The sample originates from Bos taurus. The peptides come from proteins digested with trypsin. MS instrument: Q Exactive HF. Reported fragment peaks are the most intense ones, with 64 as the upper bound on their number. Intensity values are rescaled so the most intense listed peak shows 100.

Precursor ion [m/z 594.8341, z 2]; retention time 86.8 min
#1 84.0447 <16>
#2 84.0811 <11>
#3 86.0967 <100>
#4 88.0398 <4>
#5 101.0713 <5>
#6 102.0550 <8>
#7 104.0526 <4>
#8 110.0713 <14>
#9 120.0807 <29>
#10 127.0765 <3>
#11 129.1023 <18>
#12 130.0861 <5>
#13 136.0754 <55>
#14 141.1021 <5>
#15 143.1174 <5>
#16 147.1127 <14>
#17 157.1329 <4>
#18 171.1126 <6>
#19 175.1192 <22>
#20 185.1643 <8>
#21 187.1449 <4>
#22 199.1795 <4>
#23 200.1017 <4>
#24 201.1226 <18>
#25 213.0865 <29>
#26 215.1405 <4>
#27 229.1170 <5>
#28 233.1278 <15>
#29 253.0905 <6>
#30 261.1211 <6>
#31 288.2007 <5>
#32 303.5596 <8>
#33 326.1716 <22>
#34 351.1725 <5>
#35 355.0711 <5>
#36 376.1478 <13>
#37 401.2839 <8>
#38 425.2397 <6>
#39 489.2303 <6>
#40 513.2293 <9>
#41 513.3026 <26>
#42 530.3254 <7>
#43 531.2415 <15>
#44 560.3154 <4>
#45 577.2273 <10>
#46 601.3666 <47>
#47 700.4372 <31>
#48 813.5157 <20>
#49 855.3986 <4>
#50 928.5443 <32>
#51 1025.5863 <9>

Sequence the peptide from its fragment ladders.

In neutral form, the 2+ precursor at m/z 594.8341 has a mass of 1187.654 Da.

y ladder, starting at 19.018 for water plus a proton, read from the C-terminus:
y1 175.1192: +156.1014 = R
y2 288.2007: +113.0815 = L/I
y3 401.2839: +113.0832 = L/I
y4 530.3254: +129.0415 = E
y5 601.3666: +71.0412 = A
y6 700.4372: +99.0706 = V
y7 813.5157: +113.0785 = L/I
y8 928.5443: +115.0286 = D
y9 1025.5863: +97.0420 = P
From the last y ion to the intact peptide (MH+): 163.07 = Y

The b ladder begins at 1.007 (a proton) and is read from the N-terminus:
b2 261.1211: +260.1138 = a gap (could be L/I + M(+15.99), or P + Y, in either order)
b3 376.1478: +115.0267 = D
b4 489.2303: +113.0825 = L/I

Peptide matched to the spectrum: YPDLVAELLR, computed mass 1187.655 Da. Caveat: nothing in these steps tells L from I.

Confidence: very high
Interpreted peaks: 84.0447 is imm(E-H2O), 86.0967 is imm(L/I), 88.0398 is imm(D), 102.0550 is imm(E), 136.0754 is imm(Y), 143.1174 is int. VA-CO, 171.1126 is int. VA, 175.1192 is y1, 201.1226 is int. DL-CO, 213.0865 is int. PD, 229.1170 is int. DL, 233.1278 is a2, 261.1211 is b2, 288.2007 is y2, 326.1716 is int. PDL, 376.1478 is b3, 401.2839 is y3, 425.2397 is int. PDLV, 489.2303 is b4, 513.3026 is y9²⁺, 530.3254 is y4, 601.3666 is y5, 700.4372 is y6, 813.5157 is y7, 928.5443 is y8, 1025.5863 is y9